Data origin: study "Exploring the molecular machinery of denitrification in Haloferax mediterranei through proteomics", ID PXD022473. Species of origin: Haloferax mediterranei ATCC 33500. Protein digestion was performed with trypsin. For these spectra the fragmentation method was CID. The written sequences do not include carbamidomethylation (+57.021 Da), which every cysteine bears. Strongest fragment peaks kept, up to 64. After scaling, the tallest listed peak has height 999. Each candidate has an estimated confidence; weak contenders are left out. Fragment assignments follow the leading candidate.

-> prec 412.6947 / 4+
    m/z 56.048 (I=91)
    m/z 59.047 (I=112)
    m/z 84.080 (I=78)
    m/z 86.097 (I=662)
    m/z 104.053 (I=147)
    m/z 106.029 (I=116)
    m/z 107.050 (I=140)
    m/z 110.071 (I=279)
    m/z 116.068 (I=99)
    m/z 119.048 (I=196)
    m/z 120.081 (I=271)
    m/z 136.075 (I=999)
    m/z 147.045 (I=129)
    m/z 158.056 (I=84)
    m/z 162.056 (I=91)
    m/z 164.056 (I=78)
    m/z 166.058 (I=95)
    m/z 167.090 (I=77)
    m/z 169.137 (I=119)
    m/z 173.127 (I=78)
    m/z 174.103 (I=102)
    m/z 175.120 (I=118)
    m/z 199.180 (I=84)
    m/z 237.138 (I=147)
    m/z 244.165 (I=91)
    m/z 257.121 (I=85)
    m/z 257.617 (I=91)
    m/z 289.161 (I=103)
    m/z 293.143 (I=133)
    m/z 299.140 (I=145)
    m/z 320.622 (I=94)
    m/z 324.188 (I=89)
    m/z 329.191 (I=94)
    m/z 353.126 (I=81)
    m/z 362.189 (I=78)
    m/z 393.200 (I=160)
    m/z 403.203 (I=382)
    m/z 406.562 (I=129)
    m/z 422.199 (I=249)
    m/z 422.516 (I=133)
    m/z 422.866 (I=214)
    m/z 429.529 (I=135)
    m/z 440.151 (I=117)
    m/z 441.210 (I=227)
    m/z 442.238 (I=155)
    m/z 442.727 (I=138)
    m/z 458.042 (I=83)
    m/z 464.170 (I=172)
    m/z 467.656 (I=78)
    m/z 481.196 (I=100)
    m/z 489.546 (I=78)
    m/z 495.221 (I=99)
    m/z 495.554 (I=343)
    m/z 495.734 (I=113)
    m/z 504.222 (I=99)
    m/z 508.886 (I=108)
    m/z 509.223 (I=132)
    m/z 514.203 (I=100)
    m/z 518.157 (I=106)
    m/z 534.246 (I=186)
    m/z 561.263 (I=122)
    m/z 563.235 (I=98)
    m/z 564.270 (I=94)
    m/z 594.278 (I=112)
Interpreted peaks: 175.12 y1 | 289.16 y3 | 403.20 y4 | 534.25 y5 | 442.24 y8 2+ | 564.27 y10 2+ | 422.20 y11 3+ | 441.21 y12 3+ | 495.55 y13 3+ | 299.14 a2 | 86.10 imm(L/I) | 104.05 imm(M) | 110.07 imm(H) | 136.08 imm(Y)
Proposed peptide: YYGHEDVHLMNGGR
Confidence: fairly high
Elemental formula: C71H102N22O22S; Intensity explained: 42%; Backbone bonds with an ion: 9 of 13; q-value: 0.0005; Measured neutral mass: 1646.750 Da; Stretches of unproven order: E5-D6, V7-L9